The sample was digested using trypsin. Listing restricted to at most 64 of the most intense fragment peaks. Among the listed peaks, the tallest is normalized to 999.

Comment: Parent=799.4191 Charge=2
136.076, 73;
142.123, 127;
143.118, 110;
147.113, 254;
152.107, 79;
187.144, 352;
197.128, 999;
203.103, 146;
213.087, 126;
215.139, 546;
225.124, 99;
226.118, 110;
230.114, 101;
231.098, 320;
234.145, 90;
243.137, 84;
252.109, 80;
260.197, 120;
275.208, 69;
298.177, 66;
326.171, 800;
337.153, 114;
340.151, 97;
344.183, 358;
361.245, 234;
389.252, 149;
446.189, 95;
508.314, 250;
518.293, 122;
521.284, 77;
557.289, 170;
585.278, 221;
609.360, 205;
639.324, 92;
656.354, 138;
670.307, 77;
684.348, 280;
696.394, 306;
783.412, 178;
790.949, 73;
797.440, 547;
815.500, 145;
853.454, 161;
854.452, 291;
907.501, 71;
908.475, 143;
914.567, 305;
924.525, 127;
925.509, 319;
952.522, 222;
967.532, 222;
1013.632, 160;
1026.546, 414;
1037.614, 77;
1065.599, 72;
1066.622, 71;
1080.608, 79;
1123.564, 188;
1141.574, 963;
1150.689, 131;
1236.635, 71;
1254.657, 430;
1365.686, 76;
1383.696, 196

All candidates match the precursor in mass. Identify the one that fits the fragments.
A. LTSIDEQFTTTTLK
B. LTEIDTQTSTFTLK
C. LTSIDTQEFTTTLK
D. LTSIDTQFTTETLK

Choice B (LTEIDTQTSTFTLK). Ion types: b and y; matched: 5 for A, 14 for B, 5 for C and 5 for D.

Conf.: 0.99
Interpreted peaks:
  147.11 y1
  260.20 y2
  361.25 y3
  508.31 y4
  609.36 y5
  696.39 y6
  797.44 y7
  925.51 y8
  1026.55 y9
  1141.57 y10
  1254.66 y11
  1383.70 y12
  215.14 b2
  344.18 b3
  908.48 y8-NH3
  1123.56 y10-H2O
  1236.64 y11-H2O
  1365.69 y12-H2O
  197.13 b2-H2O
  326.17 b3-H2O
  187.14 a2
  203.10 int TE-CO
  213.09 int TE-H2O
  230.11 int TQ
  231.10 int TE
  446.19 int DTQT
Probably co-isolated: YGLNHVVALIENKK, charge 2, m/z 799.46; its peaks: y2 275.21, y3 389.25, y4 518.29, b5 585.28, b6 684.35, b7 783.41, y7 815.50, b8 854.45, y8 914.57, b9 967.53, y9 1013.63, y10 1150.69